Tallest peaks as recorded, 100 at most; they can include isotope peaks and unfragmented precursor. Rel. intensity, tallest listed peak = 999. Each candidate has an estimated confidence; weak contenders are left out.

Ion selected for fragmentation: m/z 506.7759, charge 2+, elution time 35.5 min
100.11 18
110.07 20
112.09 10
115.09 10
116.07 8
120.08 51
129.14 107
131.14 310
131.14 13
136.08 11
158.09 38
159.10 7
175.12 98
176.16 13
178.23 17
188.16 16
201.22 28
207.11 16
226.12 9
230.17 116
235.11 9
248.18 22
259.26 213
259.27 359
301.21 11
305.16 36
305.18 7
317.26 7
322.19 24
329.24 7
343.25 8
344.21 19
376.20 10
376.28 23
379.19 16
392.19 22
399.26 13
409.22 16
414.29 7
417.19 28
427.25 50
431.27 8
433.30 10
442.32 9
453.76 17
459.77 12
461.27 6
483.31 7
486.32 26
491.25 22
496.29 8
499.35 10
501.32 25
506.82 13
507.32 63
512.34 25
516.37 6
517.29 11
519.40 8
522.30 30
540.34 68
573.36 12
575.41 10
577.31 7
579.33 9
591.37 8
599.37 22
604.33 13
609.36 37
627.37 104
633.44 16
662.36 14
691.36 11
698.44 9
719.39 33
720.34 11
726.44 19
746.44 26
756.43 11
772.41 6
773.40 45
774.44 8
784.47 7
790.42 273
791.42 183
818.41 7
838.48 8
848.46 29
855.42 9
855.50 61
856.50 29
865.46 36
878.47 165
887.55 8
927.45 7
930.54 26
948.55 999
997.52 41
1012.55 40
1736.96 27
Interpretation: [TMT6plex]-GGM[Oxidation]LSFR, good, 90%
Monoisotopic mass: 1011.5374 Da | Precursor error: -0.2 ppm | Explained intensity: 27% | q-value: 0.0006 | Protein match: Cystathionine gamma-synthase/O-acetylhomoserine (thiol)-lyase (metI, O31631) | Residues: 280-286 | Measured neutral mass: 1011.537 Da | Order taken from the database: G1-G2
Identified fragments:
- imm. R-NH3, 112.09
- imm. F, 120.08
- tag reporter, 129.14
- tag reporter, 131.14
- tag reporter, 131.14
- y(1)-NH3, 158.09
- y(1), 175.12
- tag ion, 230.17
- y(2)-NH3, 305.16
- y(2), 322.19
- b(2), 344.21
- y(3)-NH3, 392.19
- y(3), 409.22
- b(3)-CH4SO, 427.25
- b(3), 491.25
- y(4), 522.30
- b(4)-CH4SO, 540.34
- b(4), 604.33
- b(5)-CH4SO, 627.37
- y(6)-CH4SO, 662.36
- b(5), 691.36
- b(6)-CH4SO, 774.44
- precursor, 1012.55

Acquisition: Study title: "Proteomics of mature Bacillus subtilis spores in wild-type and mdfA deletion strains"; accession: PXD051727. Taxonomy: Bacillus subtilis PY79. Sample conditions: strain: PY79; material: mature spores; extract: high pH reversed-phase peptide fraction; fraction: 5. Protein cleavage by trypsin. The data come from Orbitrap Fusion.